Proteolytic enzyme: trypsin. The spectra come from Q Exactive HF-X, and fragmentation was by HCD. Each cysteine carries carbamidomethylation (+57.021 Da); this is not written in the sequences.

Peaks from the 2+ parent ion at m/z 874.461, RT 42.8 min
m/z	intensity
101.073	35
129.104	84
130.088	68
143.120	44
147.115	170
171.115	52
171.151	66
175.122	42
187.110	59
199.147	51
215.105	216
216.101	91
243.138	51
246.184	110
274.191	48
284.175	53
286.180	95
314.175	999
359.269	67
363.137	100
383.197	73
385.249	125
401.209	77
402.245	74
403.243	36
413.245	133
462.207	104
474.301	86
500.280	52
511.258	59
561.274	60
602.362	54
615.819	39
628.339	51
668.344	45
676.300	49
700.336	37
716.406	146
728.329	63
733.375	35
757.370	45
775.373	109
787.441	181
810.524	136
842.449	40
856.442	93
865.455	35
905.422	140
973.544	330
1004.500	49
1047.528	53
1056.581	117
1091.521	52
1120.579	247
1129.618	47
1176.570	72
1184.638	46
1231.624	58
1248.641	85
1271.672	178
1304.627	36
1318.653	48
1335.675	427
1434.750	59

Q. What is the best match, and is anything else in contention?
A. VDVVSQM(ox)VSANQDLVK - near certain

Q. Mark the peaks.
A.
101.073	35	imm(Q)
129.104	84	y1-H2O
130.088	68	y1-NH3
143.120	44	n/a
147.115	170	y1
171.115	52	n/a
171.151	66	internal VV-CO
175.122	42	n/a
187.110	59	a2
199.147	51	internal VV
215.105	216	b2
216.101	91	internal SQ
243.138	51	n/a
246.184	110	y2
274.191	48	n/a
284.175	53	n/a
286.180	95	a3
314.175	999	b3
359.269	67	y3
363.137	100	internal SQM(ox)
383.197	73	n/a
385.249	125	a4
401.209	77	internal DVVS
402.245	74	n/a
403.243	36	n/a
413.245	133	b4
462.207	104	internal VSQM(ox)
474.301	86	y4
500.280	52	b5
511.258	59	n/a
561.274	60	n/a
602.362	54	y5
615.819	39	y11-H2O++
628.339	51	b6
668.344	45	y12++
676.300	49	n/a
700.336	37	n/a
716.406	146	y6
728.329	63	n/a
733.375	35	n/a
757.370	45	b7-H2O
775.373	109	b7
787.441	181	y7
810.524	136	n/a
842.449	40	n/a
856.442	93	b8-H2O
865.455	35	prec-H2O++
905.422	140	n/a
973.544	330	y9
1004.500	49	n/a
1047.528	53	n/a
1056.581	117	y10-CH4SO
1091.521	52	n/a
1120.579	247	y10
1129.618	47	n/a
1176.570	72	n/a
1184.638	46	y11-CH4SO
1231.624	58	y11-NH3
1248.641	85	y11
1271.672	178	y12-CH4SO
1304.627	36	n/a
1318.653	48	y12-NH3
1335.675	427	y12
1434.750	59	y13

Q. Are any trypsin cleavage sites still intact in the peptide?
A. No missed sites.

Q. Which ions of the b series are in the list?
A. b2, b3, b4, b5, b6 and b7.